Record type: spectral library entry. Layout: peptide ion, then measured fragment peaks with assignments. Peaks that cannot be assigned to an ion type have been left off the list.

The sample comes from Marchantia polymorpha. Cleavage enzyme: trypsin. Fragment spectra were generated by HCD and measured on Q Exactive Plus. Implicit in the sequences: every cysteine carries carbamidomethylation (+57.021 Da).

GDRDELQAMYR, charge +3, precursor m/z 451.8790
540.259 = 100 y4,
175.118 = 94 y1,
573.225 = 87 b5,
651.291 = 46 y5-NH3,
321.153 = 38 y2-NH3,
469.221 = 36 y3,
686.305 = 35 b6,
104.053 = 35 imm M,
668.317 = 33 y5,
136.075 = 28 imm Y,
101.071 = 27 imm Q,
338.180 = 27 y2,
545.228 = 16 a5,
158.092 = 13 y1-NH3,
444.181 = 13 b4,
102.055 = 11 imm E,
658.314 = 9 a6,
262.118 = 8 y4-NH3++,
814.370 = 8 b7
Probability: 0.99

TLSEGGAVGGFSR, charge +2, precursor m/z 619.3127
187.144 = 100 a2,
1023.485 = 82 y11,
807.410 = 47 y9,
215.139 = 35 b2,
523.262 = 28 y5,
936.452 = 19 y10,
622.330 = 17 y6,
750.389 = 17 y8,
217.081 = 12 SE internal,
175.119 = 12 y1,
189.087 = 11 SE-CO internal,
101.071 = 10 GA-CO internal,
302.170 = 8 b3,
693.366 = 6 y7,
284.161 = 5 b3-H2O,
173.128 = 5 LS-CO internal,
274.103 = 4 SEG internal,
676.341 = 4 y7-NH3,
228.134 = 4 GAV internal,
187.071 = 4 EG internal,
201.123 = 4 LS internal,
466.240 = 4 y4,
413.202 = 3 b4-H2O,
129.066 = 3 GA internal,
183.113 = 3 LS-H2O internal
Probability: 0.99

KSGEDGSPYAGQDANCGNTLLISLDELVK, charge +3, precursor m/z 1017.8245
803.446 = 100 y7,
916.532 = 71 y8,
1029.620 = 70 y9,
661.278 = 43 b7,
992.425 = 40 b10,
921.383 = 34 b9,
1142.689 = 22 y10,
603.330 = 20 y5,
147.111 = 19 y1,
129.102 = 19 y1-H2O,
946.368 = 18 b19-H2O++,
716.413 = 17 y6,
1414.795 = 17 y13,
1243.738 = 16 y11,
101.071 = 15 imm Q,
1177.507 = 14 b12,
819.327 = 13 b16++,
517.226 = 12 b5,
1574.818 = 12 y14,
301.112 = 12 GQD internal,
488.304 = 12 y4,
955.368 = 12 b19++,
246.180 = 11 y2,
359.263 = 10 y3,
1357.783 = 10 y12,
637.775 = 10 b13-H2O++,
643.267 = 9 b7-H2O,
433.145 = 8 CGNT internal,
130.086 = 8 y1-NH3,
358.160 = 8 LDE internal,
243.133 = 8 EL internal,
129.065 = 7 AG internal,
187.070 = 7 GE internal
Probability: 0.99

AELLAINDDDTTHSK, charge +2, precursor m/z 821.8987
314.170 = 100 b3,
1216.539 = 90 y11,
1032.420 = 82 y9,
201.086 = 73 b2,
1145.503 = 69 y10,
498.292 = 38 b5,
427.254 = 28 b4,
1329.624 = 25 y12,
918.373 = 20 y8,
371.201 = 18 y3,
298.211 = 15 LLA internal,
227.175 = 13 LL internal,
470.295 = 12 a5,
1015.387 = 12 y9-NH3,
234.144 = 12 y2,
129.102 = 12 y1-H2O,
608.772 = 12 y11++,
147.112 = 11 y1,
286.176 = 11 a3,
185.128 = 11 LA internal,
173.092 = 11 a2,
665.316 = 10 y12++,
688.323 = 10 y6,
573.294 = 10 y5,
399.259 = 10 a4,
472.249 = 10 y4,
199.180 = 8 LL-CO internal,
1198.526 = 7 y11-H2O,
1128.467 = 7 y10-NH3,
157.133 = 6 LA-CO internal,
721.858 = 6 y13++,
611.375 = 6 b6,
409.242 = 6 b4-H2O,
480.278 = 6 b5-H2O,
516.714 = 6 y9++,
356.218 = 6 ELL internal,
243.133 = 5 EL internal,
338.208 = 5 ELL-H2O internal
Probability: 0.99